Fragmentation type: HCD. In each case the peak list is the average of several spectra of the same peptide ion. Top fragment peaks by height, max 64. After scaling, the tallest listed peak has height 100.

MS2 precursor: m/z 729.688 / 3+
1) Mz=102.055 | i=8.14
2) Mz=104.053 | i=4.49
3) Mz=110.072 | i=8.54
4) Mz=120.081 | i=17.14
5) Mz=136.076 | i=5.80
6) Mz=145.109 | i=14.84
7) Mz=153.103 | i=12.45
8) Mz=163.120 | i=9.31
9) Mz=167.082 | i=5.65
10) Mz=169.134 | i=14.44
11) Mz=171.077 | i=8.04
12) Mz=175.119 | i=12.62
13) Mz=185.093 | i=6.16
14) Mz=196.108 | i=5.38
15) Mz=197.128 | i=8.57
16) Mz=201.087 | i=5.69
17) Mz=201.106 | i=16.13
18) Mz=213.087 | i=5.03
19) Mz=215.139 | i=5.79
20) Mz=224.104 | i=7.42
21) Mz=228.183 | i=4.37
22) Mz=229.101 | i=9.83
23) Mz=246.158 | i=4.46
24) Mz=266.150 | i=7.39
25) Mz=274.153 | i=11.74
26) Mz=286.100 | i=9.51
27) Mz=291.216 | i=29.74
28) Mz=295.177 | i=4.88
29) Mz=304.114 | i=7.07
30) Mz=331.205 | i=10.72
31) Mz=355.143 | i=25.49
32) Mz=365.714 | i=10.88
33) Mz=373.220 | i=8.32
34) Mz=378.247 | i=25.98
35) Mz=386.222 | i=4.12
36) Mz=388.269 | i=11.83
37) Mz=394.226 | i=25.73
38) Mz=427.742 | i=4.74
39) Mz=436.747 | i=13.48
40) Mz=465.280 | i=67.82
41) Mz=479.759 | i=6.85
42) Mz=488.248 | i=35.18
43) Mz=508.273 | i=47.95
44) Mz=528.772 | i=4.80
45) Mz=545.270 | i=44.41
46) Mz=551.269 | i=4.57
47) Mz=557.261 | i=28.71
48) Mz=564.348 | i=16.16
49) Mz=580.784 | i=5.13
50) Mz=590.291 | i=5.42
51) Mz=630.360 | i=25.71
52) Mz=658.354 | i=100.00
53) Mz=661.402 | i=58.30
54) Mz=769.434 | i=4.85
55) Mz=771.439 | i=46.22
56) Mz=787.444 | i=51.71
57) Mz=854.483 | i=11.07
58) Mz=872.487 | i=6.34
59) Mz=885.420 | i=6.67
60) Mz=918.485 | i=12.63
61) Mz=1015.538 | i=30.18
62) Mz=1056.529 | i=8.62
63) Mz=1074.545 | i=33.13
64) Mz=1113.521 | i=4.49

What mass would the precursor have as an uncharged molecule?
Using (m/z − 1.00728) × 3, the mass is 2186.042 Da.

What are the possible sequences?
[+144.1021]-EVDGLLTSDPMGS[+79.9663]PVSSK[+144.1021]
Match confidence: 0.99

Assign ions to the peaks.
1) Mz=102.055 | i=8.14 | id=imm. E
2) Mz=104.053 | i=4.49 | id=imm. M
3) Mz=110.072 | i=8.54 | id=n/a
4) Mz=120.081 | i=17.14 | id=n/a
5) Mz=136.076 | i=5.80 | id=n/a
6) Mz=145.109 | i=14.84 | id=intact tag
7) Mz=153.103 | i=12.45 | id=n/a
8) Mz=163.120 | i=9.31 | id=n/a
9) Mz=167.082 | i=5.65 | id=n/a
10) Mz=169.134 | i=14.44 | id=internal PV-28
11) Mz=171.077 | i=8.04 | id=n/a
12) Mz=175.119 | i=12.62 | id=n/a
13) Mz=185.093 | i=6.16 | id=internal DP-28
14) Mz=196.108 | i=5.38 | id=n/a
15) Mz=197.128 | i=8.57 | id=internal PV
16) Mz=201.087 | i=5.69 | id=n/a
17) Mz=201.106 | i=16.13 | id=internal PM-28
18) Mz=213.087 | i=5.03 | id=internal DP
19) Mz=215.139 | i=5.79 | id=internal LT
20) Mz=224.104 | i=7.42 | id=n/a
21) Mz=228.183 | i=4.37 | id=n/a
22) Mz=229.101 | i=9.83 | id=internal PM
23) Mz=246.158 | i=4.46 | id=a1
24) Mz=266.150 | i=7.39 | id=n/a
25) Mz=274.153 | i=11.74 | id=b1
26) Mz=286.100 | i=9.51 | id=internal TSD-18
27) Mz=291.216 | i=29.74 | id=y1
28) Mz=295.177 | i=4.88 | id=n/a
29) Mz=304.114 | i=7.07 | id=internal TSD
30) Mz=331.205 | i=10.72 | id=y5^2+
31) Mz=355.143 | i=25.49 | id=n/a
32) Mz=365.714 | i=10.88 | id=y6-98^2+
33) Mz=373.220 | i=8.32 | id=b2
34) Mz=378.247 | i=25.98 | id=y2
35) Mz=386.222 | i=4.12 | id=n/a
36) Mz=388.269 | i=11.83 | id=n/a
37) Mz=394.226 | i=25.73 | id=y7-98^2+
38) Mz=427.742 | i=4.74 | id=n/a
39) Mz=436.747 | i=13.48 | id=n/a
40) Mz=465.280 | i=67.82 | id=y3
41) Mz=479.759 | i=6.85 | id=n/a
42) Mz=488.248 | i=35.18 | id=b3
43) Mz=508.273 | i=47.95 | id=y9-98^2+
44) Mz=528.772 | i=4.80 | id=n/a
45) Mz=545.270 | i=44.41 | id=b4
46) Mz=551.269 | i=4.57 | id=n/a
47) Mz=557.261 | i=28.71 | id=y9^2+
48) Mz=564.348 | i=16.16 | id=y4
49) Mz=580.784 | i=5.13 | id=n/a
50) Mz=590.291 | i=5.42 | id=n/a
51) Mz=630.360 | i=25.71 | id=a5
52) Mz=658.354 | i=100.00 | id=b5
53) Mz=661.402 | i=58.30 | id=y5
54) Mz=769.434 | i=4.85 | id=n/a
55) Mz=771.439 | i=46.22 | id=b6
56) Mz=787.444 | i=51.71 | id=y7-98
57) Mz=854.483 | i=11.07 | id=b7-18
58) Mz=872.487 | i=6.34 | id=b7
59) Mz=885.420 | i=6.67 | id=y7
60) Mz=918.485 | i=12.63 | id=y8-98
61) Mz=1015.538 | i=30.18 | id=y9-98
62) Mz=1056.529 | i=8.62 | id=b9-18
63) Mz=1074.545 | i=33.13 | id=b9
64) Mz=1113.521 | i=4.49 | id=y9